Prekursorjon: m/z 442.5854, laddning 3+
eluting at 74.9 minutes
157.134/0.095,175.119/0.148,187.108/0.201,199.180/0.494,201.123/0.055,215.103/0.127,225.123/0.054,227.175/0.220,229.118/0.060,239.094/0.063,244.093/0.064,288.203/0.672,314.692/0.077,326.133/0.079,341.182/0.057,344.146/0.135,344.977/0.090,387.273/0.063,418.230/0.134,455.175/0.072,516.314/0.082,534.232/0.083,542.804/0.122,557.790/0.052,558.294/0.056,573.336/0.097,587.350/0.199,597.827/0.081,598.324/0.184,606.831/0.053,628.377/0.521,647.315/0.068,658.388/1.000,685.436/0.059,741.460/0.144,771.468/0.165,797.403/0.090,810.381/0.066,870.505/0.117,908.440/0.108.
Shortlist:
1. IQDVELPKDIR (99%)
Calculated mass: 1324.7351 Da; Precursor error: -0.5 ppm; Matched intensity: 39%; Backbone bonds with an ion: 7 of 10; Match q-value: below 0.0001; Observed mass: 1324.734 Da; Order taken from the database: D3-V4, P7-D9
Annotated peaks: 175.12 is y1 +R | 288.20 is y2 +I | 628.38 is y5 +PKD | 314.69 is y5^2+ | 741.46 is y6 +L | 870.51 is y7 +E | 542.80 is y9^2+ +DV | 606.83 is y10^2+ +Q | 597.83 is y10-18^2+ | 598.32 is y10-17^2+ | 225.12 is b2-17 | 326.13 is internal DVE-18 | 341.18 is internal PKD | 344.15 is internal DVE
Likely interfering peptide: LLAAEIVR (2+, m/z 442.78): 227.18 is b2 | 387.27 is y3 | 516.31 is y4 | 587.35 is y5 | 658.39 is y6 | 771.47 is y7

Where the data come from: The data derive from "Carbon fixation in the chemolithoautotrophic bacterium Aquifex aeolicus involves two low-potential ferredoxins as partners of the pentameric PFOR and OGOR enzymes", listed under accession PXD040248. The sample material stems from Aquifex aeolicus. Sample conditions: strain: VF5; material: cells; medium: SME mineral medium with H2/CO2 and thiosulfate; time: late exponential phase; extract: soluble fraction. Proteins were digested with trypsin. The instrument in this experiment was Q Exactive; ions were fragmented by HCD.